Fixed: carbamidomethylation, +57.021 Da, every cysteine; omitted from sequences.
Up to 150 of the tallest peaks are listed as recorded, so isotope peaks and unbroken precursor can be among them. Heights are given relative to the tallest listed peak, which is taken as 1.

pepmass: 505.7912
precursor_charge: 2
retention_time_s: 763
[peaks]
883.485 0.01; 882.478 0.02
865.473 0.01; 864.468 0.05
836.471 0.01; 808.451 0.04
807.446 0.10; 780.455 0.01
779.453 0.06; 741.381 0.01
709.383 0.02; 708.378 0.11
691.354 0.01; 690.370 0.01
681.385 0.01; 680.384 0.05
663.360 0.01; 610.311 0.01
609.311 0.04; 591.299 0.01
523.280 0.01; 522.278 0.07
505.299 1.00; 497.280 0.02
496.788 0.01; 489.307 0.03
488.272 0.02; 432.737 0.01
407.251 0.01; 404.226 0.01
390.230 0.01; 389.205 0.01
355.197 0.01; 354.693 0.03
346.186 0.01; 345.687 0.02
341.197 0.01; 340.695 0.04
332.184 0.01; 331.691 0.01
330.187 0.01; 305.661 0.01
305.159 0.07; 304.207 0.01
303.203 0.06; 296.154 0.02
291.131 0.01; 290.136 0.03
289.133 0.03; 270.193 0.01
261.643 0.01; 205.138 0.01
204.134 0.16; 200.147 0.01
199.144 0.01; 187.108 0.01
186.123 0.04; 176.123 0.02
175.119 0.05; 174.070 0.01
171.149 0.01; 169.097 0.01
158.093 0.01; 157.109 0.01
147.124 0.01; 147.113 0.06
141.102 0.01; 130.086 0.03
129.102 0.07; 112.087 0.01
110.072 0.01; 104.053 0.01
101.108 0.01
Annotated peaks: 204.134 y2, 708.378 b6, 807.446 b7, 129.102 y1-18, 522.278 b4, 305.159 b5^2, 779.453 a7, 303.203 y3, 147.113 y1, 680.384 a6, 864.468 b8, 609.311 b5, 186.123 y2-18, 808.451 b7 13C, 489.307 y5, 354.693 b6^2, 130.086 y1-17, 497.280 prec-17^2, 709.383 b6 13C, 296.154 b5-18^2, 345.687 b6-18^2, 187.108 y2-17, 780.455 a7 13C, 199.144 int. VV, 523.280 b4 13C, 681.385 a6 13C, 591.299 b5-18, 865.473 b8 13C, 496.788 prec-18^2, 432.737 b8^2, 610.311 b5 13C, 305.661 b5^2 13C, 171.149 int. VV-28, 110.072 imm(H), 404.226 b7^2, 407.251 b3, 112.087 imm(R-17), 836.471 a8, 101.108 imm(K), 690.370 b6-18, 261.643 b4^2, 205.138 y2 13C, 270.193 b2, 355.197 b6^2 13C, 346.186 b6-18^2 13C, 691.354 b6-17, 741.381 y7, 304.207 y3 13C
ID: RLHDSVVGK - 0.99
Modifications: none
Theoretical neutral mass: 1009.5669 Da
Precursor mass error: +1.0 ppm
Protein match: Transcobalamin-2 (Tcn2, O88968)
Observed mass: 1009.568 Da
Stretches of unproven order: R1-L2

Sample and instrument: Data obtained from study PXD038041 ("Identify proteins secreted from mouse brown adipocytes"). Sample source (organism): Mus musculus. The sample: strain: immortalized brown preadipocytes; material: conditioned medium of differentiated brown adipocytes; medium: serum-free medium, 24 h; extract: 3-kDa concentrated secreted proteins, in-gel tryptic digest. Protease used: trypsin. Spectra from Q Exactive.